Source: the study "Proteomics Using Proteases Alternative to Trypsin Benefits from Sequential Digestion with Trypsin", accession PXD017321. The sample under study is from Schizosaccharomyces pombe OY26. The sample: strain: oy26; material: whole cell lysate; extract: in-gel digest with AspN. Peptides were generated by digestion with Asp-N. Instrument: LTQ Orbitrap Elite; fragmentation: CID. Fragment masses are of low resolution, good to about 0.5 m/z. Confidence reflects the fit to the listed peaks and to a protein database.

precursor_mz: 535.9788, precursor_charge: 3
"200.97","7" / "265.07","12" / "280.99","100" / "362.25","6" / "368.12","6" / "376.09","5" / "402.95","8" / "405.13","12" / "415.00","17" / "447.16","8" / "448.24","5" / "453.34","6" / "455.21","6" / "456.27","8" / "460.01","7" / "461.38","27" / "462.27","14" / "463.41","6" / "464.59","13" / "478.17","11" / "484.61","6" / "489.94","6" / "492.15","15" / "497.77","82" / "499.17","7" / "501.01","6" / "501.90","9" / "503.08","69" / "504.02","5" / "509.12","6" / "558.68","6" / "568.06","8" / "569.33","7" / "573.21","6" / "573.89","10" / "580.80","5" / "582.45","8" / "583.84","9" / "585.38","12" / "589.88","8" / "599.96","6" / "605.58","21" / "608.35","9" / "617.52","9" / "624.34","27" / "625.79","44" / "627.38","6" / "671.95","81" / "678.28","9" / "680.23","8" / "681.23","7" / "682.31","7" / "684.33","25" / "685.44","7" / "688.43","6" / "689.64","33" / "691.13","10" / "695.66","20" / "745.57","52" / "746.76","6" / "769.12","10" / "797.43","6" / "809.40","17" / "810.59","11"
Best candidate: DLKDIVLGQYVKSK (0.99)
Theoretical neutral mass: 1604.9138 Da
Precursor mass error: +0.5 ppm
Bond coverage: 10 of 13
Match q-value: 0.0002
Protein: Glucose-6-phosphate 1-dehydrogenase (zwf1, O00091)
Location: 283-296
Species: Schizosaccharomyces pombe
Measured neutral mass: 1604.915 Da
Residues the ladder does not order: G8-Q9, K12-K14
Ions assigned:
mz,ion
362.25,y3
405.13,y7^2
455.21,b4-17
461.38,y4
497.77,y13^3
568.06,y10^2
585.38,b5
624.34,y5
625.79,y11^2
684.33,b6
685.44,b6 M+1
689.64,y12^2
797.43,b7
809.40,y7
810.59,y7 M+1